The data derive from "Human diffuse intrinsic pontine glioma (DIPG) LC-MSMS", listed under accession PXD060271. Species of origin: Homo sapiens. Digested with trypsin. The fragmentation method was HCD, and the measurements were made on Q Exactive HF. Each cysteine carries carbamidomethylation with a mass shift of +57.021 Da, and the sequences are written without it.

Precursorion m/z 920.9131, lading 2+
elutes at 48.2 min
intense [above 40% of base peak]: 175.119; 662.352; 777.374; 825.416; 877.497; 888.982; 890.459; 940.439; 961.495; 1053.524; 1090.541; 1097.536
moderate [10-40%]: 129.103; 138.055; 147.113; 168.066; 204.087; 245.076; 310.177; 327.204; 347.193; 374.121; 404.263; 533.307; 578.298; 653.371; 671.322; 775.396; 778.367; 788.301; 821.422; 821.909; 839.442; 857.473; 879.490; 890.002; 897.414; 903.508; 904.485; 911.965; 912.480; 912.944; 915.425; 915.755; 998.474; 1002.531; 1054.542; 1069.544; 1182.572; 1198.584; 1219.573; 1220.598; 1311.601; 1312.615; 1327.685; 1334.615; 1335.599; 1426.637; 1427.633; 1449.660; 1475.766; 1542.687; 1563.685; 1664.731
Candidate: LGDEDEEIDGDTNKYK
How sure: 90%
PTMs: none
Chemical formula: C76H117N19O34
Theoretical neutral mass: 1839.8010 Da
Error: +5.8 ppm
Cleavages seen: 9 of 15
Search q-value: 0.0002
Peak identities:
129.103,y1-18
147.113,y1
310.177,y2
653.371,y5
788.301,b7
825.416,y7
940.439,y8
1053.524,y9
1182.572,y10
1311.601,y11
1312.615,y11 13C
1426.637,y12
1427.633,y12 13C